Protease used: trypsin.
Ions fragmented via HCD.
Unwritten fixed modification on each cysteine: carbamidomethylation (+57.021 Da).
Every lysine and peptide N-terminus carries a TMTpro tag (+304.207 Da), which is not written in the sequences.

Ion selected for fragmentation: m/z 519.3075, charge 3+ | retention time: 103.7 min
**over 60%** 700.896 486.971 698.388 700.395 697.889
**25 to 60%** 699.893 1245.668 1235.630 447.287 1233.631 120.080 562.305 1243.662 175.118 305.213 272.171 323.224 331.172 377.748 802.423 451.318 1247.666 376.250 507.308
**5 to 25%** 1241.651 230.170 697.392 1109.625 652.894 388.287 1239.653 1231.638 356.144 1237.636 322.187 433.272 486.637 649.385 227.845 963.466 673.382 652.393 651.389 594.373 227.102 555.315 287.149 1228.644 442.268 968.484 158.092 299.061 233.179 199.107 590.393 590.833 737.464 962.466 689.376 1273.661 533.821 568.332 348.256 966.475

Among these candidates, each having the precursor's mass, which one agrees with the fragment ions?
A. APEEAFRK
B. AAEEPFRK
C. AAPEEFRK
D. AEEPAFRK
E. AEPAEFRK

C fits best.

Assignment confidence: 99%
Peak identities:
451.318 → y1
377.748 → y3²⁺
442.268 → y4²⁺
1109.625 → y6
555.315 → y6²⁺
590.833 → y7²⁺
376.250 → b1
447.287 → b2
673.382 → b4
802.423 → b5
590.393 → y2-NH3
737.464 → y3-NH3
348.256 → a1
120.080 → imm. F
305.213 → intact tag